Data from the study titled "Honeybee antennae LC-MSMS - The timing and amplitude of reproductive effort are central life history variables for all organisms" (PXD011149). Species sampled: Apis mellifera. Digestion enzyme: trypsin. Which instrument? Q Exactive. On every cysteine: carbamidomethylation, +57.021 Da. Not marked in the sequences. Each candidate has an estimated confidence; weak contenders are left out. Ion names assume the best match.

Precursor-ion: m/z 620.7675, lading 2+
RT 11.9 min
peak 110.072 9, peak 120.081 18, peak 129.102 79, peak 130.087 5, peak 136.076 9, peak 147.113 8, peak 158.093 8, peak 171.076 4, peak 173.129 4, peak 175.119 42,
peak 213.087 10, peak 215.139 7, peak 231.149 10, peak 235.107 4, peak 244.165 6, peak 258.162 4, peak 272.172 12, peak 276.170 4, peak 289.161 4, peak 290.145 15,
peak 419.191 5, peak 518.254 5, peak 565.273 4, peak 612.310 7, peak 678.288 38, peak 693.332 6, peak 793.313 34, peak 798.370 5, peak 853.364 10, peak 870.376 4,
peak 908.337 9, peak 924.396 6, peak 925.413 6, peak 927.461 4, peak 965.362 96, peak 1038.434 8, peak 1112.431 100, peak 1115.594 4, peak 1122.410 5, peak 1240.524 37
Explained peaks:
175.119  y1
290.145  y2
419.191  y3
518.254  y4
678.288  y5
793.313  y6
908.337  y7
965.362  y8
1112.431  y9
276.170  b2
158.093  y1-NH3
258.162  b2-H2O
1240.524  precursor
120.081  immonium F
Ranked matches: {"KFGDDCVEDR": "99%"}
Molecular formula: C50H77N15O20S | Cleavages seen: 9 of 9 | Protein's organism: Apis mellifera | Order taken from the database: none
Apparently also in the isolation window: VTNACQFEGGR, 2+, precursor 619.78. Ions: y3 289.161, y5 565.273, y6 693.332, y7 853.364, y8 924.396, y9 1038.434